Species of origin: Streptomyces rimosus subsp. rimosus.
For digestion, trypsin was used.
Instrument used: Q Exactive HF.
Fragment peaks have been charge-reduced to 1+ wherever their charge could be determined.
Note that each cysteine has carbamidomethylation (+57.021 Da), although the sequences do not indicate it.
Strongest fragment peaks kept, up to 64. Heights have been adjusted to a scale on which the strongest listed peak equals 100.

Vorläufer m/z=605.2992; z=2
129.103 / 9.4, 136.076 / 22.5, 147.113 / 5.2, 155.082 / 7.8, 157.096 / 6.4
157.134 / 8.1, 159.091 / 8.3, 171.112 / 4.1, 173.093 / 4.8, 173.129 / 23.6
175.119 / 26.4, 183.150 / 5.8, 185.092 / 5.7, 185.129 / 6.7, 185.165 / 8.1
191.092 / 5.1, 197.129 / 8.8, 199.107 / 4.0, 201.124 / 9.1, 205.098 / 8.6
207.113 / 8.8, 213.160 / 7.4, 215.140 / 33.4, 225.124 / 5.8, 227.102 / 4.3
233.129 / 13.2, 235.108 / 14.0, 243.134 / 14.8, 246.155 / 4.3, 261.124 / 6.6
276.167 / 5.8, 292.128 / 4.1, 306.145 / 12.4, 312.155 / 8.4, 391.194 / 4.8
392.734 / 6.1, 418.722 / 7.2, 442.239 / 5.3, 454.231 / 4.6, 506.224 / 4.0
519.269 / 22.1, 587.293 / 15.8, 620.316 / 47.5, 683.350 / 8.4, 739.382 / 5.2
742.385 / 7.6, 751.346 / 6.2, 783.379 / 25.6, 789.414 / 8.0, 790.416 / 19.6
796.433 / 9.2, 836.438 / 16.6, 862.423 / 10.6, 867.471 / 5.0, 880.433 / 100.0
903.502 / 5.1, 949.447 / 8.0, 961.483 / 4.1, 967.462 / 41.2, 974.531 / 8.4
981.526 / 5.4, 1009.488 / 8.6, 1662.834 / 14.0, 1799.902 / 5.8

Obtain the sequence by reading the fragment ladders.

The precursor's neutral mass is 1208.584 Da, given m/z 605.2992 and charge 2+.

y-ion series, C-terminus onward, starting at 19.018 (water plus a proton):
y1 175.119: +156.101 = R
y2 276.167: +101.048 = T
y4 519.269: +243.102 = maybe D + K, or D + Q, or E + N, or G + W; order not shown
y5 620.316: +101.047 = T
y6 783.379: +163.063 = Y
y7 880.433: +97.054 = P
y8 967.462: +87.029 = S
Whole peptide (MH+) minus the last y ion: 242.13 = maybe E + L/I, or K + N; order not shown

What the steps support is <gap 242.13>SPYT<gap 243.102>TR; they leave the rest open.

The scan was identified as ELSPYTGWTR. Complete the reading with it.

242.13: EL, 242.127 by calculation
243.102: GW, 243.101 by calculation
Its calculated mass is 1208.583 Da, and the precursor gives 1208.584.

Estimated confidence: confident, 99%
What each peak is: {"y7": 880.43, "y5": 620.32, "y8": 967.46, "a2": 215.14, "y1": 175.12, "y6": 783.38, "int(LS-CO)": 173.13, "imm(Y)": 136.08, "y4": 519.27, "b2": 243.13, "int(PY-CO)": 233.13, "y7-H2O": 862.42, "int(LS)": 201.12, "b3-H2O": 312.16, "imm(W)": 159.09, "y8-H2O": 949.45, "int(PY)": 261.12, "int(SP-CO)": 157.10, "b2-H2O": 225.12, "y2": 276.17, "int(SP)": 185.09}